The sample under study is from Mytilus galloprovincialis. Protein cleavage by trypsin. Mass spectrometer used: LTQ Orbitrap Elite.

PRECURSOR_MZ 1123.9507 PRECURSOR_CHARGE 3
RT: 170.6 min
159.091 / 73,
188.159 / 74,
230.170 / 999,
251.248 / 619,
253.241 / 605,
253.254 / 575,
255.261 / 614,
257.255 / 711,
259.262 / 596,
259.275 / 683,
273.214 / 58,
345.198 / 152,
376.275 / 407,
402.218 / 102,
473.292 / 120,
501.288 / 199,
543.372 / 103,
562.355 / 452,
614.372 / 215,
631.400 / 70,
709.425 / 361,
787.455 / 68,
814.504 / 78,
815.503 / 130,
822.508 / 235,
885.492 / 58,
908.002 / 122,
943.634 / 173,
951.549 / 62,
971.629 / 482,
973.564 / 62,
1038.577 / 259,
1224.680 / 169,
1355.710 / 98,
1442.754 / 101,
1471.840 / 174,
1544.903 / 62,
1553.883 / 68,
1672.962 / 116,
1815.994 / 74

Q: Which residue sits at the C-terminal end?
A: K = lysine.

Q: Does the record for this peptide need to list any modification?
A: Yes. To report: a TMT 6/10/11-plex tag on the N-terminus, a TMT 6/10/11-plex tag on K5 and a TMT 6/10/11-plex tag on K24.

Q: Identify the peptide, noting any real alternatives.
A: [+229.1629]-DGVLK[+229.1629]PSTTNTQNLSMSVSELFWK[+229.1629]
Posterior probability: 0.99
Other possibilities: nothing close

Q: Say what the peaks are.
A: 376.275 is y1+; 562.355 is y2+; 709.425 is y3+; 822.508 is y4+; 951.549 is y5+; 1038.577 is y6+; 1224.680 is y8+; 1355.710 is y9+; 1442.754 is y10+; 345.198 is b1+; 402.218 is b2+; 501.288 is b3+; 614.372 is b4+; 971.629 is b5+; 1471.840 is b10+; 908.002 is b13++; 473.292 is a3+; 943.634 is a5+; 159.091 is imm(W); 230.170 is intact tag

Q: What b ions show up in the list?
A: b1, b2, b3, b4, b5, b10 and b13.

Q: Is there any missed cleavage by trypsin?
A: No, none.

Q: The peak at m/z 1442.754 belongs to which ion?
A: m/z 1442.754 is identified as y10+, representing the last 10 residues (SMSVSELFWK), charge 1+.